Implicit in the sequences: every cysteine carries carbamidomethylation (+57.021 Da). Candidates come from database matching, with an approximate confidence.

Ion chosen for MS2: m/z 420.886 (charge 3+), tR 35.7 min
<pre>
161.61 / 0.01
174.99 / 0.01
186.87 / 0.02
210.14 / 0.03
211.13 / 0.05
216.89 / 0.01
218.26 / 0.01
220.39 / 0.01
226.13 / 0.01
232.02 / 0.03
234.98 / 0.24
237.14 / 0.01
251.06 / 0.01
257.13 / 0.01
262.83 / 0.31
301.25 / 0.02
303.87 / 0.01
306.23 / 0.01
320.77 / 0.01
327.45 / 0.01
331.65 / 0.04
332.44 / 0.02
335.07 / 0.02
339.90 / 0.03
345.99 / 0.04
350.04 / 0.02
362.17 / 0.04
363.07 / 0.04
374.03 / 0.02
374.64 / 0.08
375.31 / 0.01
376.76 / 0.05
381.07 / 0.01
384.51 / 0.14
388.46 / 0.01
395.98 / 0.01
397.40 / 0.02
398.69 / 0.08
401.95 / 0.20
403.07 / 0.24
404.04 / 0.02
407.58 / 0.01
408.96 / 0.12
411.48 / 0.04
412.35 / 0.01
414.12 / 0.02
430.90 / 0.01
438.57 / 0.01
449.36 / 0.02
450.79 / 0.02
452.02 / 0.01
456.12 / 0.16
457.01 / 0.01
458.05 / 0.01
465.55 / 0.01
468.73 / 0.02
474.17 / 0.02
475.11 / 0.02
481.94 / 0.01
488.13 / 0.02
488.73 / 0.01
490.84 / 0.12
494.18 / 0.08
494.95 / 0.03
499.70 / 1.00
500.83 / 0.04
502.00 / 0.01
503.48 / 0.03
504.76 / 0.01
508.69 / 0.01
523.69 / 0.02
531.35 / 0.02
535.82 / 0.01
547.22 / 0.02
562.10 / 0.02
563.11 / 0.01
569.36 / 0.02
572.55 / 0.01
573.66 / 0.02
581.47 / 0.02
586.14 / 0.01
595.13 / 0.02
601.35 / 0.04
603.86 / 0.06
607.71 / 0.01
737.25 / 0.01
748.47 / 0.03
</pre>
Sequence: DFSYFGALGKR (99%)
Mods: none | Share of listed intensity explained: 48% | Backbone bonds with an ion: 4 of 10 | From protein: Redox-sensing transcriptional repressor Rex (rex, A0A2T5I8B5) | Position in protein: 51-61 | Measured neutral mass: 1259.636 Da
Peaks accounted for: 234.98 -> a2, 262.83 -> b2, 301.25 -> y6++, 350.04 -> b3, 374.64 -> y7++, 456.12 -> y8++, 490.84 -> y9-H2O++, 499.70 -> y9++, 601.35 -> y6, 748.47 -> y7

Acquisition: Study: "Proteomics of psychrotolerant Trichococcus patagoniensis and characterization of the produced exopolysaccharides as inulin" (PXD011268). Species: Trichococcus patagoniensis. Sample details: strain: DSM 18806T; material: cells; treatment: growth at 0 °C; extract: French press lysate, in-gel tryptic digest; fraction: gel slice d. The protein sample was treated with trypsin for digestion. Acquired on LTQ Orbitrap with CID. MS2 resolution: low (0.5 m/z tolerance).